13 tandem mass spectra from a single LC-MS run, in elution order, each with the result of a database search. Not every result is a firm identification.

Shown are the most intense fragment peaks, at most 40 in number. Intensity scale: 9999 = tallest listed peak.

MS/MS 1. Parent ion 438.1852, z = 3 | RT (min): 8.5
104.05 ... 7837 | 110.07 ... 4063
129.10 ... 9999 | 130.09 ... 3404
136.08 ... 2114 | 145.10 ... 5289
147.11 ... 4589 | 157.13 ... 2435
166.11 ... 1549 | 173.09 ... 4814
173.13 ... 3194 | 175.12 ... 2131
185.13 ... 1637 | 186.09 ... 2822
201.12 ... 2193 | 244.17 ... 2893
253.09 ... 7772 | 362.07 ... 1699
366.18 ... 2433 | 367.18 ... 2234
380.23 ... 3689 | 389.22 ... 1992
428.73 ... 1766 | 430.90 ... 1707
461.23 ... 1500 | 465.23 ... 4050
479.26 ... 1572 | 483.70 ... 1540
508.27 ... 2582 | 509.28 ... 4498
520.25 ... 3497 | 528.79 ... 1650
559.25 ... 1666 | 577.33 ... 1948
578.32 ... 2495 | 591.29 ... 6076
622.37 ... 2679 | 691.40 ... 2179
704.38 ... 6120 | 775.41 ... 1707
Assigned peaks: -
Top hit: unassigned

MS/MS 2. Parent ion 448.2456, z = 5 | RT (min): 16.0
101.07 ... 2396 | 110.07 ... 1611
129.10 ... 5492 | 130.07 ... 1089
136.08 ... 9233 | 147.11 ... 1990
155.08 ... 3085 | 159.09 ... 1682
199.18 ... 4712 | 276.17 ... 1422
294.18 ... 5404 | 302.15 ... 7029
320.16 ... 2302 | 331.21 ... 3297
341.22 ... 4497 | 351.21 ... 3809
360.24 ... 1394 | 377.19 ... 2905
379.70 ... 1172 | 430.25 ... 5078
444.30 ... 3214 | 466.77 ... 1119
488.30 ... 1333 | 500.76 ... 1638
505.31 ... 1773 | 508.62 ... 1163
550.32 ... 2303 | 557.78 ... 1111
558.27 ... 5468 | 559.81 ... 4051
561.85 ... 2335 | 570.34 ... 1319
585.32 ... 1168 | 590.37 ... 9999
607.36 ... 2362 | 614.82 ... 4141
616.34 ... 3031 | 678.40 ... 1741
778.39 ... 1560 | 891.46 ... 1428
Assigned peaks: -
Top hit: unassigned

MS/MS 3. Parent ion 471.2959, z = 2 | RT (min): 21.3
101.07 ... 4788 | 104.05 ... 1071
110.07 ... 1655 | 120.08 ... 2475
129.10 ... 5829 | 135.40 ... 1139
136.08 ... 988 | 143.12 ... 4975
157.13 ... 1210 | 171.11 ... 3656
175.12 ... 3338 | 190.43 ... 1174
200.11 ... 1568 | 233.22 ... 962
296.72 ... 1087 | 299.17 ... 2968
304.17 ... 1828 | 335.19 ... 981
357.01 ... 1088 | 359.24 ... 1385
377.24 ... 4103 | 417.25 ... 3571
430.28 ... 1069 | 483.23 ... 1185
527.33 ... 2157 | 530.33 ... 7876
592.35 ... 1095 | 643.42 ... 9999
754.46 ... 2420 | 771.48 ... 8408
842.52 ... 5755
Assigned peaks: {"175.12": "y1 +R", "304.17": "y2 +E", "417.25": "y3 +L", "530.33": "y4 +L", "643.42": "y5 +L", "771.48": "y6 +Q", "842.52": "y7 +A", "171.11": "b2 +VA", "299.17": "b3 +Q", "754.46": "y6-NH3", "377.24": "y6-H2O++", "143.12": "a2", "200.11": "internal AQ", "101.07": "Q immonium"}
Top hit: VAQLLLER (prob. 0.95) / AVQLLIER (prob. 0.05)
More than one sequence is compatible with the scan.
Modifications: none | Chemical formula: C42H76N12O12 | Calculated monoisotopic mass: 940.5706 Da | Bond coverage: 7 of 7 | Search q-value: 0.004 | Order not shown by the fragments: none

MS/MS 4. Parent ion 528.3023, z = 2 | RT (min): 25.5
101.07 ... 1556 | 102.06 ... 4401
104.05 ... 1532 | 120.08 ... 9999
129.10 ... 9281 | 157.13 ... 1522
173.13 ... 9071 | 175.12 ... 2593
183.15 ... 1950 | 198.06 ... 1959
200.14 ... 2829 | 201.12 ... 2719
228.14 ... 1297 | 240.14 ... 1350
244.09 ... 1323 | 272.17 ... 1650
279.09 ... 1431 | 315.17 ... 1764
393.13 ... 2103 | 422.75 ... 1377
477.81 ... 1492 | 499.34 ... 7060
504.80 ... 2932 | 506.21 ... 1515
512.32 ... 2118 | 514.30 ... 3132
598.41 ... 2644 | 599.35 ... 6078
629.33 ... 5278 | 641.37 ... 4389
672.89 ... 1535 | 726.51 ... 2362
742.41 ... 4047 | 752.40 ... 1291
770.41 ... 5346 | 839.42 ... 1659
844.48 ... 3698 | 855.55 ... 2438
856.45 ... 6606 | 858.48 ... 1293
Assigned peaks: -
Top hit: not identified

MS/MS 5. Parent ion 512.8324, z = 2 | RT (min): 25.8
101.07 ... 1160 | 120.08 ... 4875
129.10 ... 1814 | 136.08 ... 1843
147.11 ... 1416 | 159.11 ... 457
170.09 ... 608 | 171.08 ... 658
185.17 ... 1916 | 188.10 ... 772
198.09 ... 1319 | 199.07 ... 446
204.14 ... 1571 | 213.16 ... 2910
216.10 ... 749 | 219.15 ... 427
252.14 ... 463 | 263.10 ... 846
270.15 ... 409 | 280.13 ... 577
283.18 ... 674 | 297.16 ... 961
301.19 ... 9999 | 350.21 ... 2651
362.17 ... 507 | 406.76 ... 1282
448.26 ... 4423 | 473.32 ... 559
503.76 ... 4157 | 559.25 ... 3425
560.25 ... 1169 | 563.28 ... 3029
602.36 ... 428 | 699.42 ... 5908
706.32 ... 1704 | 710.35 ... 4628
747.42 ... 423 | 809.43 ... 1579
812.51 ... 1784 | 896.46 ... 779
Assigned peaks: -
Top hit: unidentified
A peptide near this m/z would explain some peaks: QSVFDFPGK [z=2] - y1 147.11, y2 204.14, b2 216.10, y3 301.19, y4 448.26, y5 563.28, y6 710.35, y7 809.43, y8 896.46

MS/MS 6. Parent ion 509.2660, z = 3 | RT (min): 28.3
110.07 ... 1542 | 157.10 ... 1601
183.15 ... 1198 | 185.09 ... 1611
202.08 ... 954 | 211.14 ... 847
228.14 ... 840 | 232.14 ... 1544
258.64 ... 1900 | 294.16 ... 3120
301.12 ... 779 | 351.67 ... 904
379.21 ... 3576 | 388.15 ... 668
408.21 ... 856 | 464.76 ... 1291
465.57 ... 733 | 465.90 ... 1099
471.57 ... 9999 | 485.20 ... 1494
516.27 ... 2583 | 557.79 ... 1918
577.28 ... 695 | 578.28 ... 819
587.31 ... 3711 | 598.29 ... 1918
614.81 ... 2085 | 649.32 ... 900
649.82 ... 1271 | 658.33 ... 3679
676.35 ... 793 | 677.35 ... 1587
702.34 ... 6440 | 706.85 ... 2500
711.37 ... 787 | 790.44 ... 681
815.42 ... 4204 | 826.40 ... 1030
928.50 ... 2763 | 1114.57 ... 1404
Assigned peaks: -
Top hit: no confident match

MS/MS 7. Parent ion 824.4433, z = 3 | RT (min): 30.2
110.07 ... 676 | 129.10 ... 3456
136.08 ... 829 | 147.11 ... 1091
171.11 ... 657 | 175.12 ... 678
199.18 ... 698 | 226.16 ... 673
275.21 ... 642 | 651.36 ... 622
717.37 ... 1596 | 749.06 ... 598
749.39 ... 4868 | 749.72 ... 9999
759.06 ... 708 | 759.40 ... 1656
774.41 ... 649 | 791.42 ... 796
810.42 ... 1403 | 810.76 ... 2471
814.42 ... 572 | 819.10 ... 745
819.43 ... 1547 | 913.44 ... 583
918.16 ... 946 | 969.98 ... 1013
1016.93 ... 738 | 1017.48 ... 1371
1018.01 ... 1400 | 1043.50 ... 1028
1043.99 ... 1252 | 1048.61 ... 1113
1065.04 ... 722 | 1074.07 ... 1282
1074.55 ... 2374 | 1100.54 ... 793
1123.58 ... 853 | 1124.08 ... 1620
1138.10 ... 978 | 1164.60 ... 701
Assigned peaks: -
Top hit: no reliable match

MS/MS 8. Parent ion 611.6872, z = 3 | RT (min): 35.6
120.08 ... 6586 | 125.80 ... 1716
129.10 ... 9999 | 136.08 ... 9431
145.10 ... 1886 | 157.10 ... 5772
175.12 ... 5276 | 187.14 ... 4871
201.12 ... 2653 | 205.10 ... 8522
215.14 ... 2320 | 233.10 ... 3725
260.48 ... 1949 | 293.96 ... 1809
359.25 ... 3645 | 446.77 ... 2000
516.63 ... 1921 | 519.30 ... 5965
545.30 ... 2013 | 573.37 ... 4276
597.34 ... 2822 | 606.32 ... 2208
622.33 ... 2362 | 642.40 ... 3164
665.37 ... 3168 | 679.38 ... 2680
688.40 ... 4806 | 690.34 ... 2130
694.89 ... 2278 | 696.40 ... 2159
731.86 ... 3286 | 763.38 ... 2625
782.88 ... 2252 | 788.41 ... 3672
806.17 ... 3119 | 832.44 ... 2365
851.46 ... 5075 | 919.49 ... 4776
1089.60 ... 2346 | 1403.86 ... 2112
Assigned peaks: {"175.12": "y1 +R", "359.25": "y3 +LA", "545.30": "y5 +EG", "201.12": "b2 +VT", "606.32": "b5 +EYL", "136.08": "Y immonium"}
Top hit: VTEYLELRRKEGLAR (prob. 0.60) / TALRLGAEEVSIVYRR (prob. 0.10)
More than one sequence is compatible with the scan.

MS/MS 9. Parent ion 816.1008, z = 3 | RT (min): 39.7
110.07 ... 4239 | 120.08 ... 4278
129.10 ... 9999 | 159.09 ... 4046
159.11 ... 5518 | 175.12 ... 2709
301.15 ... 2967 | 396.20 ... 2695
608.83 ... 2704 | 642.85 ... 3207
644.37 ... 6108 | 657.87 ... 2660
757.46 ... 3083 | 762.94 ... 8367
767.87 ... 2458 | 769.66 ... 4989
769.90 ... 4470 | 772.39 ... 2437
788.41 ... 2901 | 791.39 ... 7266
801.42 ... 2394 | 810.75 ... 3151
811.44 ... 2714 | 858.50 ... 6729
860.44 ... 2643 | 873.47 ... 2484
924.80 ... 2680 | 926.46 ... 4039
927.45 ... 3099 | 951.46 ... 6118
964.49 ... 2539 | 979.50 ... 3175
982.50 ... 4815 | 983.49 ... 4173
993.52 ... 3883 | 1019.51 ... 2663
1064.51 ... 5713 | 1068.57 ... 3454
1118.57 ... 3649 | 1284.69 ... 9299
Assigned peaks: -
Top hit: unidentified

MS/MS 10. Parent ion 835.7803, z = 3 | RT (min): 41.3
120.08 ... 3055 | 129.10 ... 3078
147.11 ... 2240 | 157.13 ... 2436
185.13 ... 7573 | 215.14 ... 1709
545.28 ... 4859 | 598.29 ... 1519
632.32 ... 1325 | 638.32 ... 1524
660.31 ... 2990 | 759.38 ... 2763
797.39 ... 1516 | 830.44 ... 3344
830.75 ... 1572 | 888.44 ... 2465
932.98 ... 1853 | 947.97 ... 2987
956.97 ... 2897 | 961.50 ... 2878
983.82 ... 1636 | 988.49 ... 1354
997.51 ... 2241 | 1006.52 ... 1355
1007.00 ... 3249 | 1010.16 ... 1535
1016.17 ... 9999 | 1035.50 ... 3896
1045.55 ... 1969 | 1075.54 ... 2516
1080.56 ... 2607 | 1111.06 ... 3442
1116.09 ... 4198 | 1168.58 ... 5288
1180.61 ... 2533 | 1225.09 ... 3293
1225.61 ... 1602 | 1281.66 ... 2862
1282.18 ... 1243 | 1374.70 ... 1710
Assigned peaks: -
Top hit: unidentified

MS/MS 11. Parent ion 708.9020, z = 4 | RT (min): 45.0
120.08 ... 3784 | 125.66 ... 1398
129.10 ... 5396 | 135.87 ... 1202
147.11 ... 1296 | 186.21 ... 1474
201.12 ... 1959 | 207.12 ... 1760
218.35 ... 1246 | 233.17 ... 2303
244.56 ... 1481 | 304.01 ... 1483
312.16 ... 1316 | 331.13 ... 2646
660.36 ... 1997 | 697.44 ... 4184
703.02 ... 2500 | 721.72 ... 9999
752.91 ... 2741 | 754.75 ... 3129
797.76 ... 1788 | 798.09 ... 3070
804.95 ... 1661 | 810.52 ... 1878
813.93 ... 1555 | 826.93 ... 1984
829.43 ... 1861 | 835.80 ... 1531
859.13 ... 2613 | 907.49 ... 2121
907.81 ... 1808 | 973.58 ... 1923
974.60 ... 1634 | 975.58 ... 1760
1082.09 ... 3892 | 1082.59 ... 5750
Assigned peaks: -
Top hit: not identified

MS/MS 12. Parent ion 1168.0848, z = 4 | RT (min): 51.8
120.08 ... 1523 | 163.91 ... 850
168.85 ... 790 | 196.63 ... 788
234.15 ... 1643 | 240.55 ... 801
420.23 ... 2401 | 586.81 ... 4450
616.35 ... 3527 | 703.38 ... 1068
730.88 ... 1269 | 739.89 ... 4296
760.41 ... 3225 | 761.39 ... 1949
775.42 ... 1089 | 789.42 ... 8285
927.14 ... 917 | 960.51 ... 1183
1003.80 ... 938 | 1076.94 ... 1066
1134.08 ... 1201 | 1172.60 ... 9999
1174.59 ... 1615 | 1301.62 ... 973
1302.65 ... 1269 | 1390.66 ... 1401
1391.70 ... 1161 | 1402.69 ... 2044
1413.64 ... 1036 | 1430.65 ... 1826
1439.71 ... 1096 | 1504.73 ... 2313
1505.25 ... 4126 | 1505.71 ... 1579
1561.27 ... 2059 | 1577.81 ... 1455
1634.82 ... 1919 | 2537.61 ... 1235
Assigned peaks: -
Top hit: unassigned

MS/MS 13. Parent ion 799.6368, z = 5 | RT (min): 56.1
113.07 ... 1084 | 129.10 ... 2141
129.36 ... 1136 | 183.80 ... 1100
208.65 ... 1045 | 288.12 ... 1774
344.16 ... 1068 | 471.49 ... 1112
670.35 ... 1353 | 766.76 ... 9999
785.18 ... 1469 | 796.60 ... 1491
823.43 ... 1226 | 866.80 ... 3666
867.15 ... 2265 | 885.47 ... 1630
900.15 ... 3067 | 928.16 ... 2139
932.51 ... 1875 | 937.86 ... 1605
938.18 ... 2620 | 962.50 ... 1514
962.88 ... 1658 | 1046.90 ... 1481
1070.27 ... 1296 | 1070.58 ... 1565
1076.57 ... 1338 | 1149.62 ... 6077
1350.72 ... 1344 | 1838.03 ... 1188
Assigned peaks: -
Top hit: not identified

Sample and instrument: The origin of the sample is Acididesulfobacillus acetoxydans. Sample details: strain: DSM 29876; material: cells; medium: anoxic basal medium with glycerol and yeast extract; time: mid-exponential phase; treatment: sulfate as electron acceptor (20 mM sulfate). Enzyme used for proteolysis: trypsin. Data were collected with HCD fragmentation on Orbitrap Exploris 480.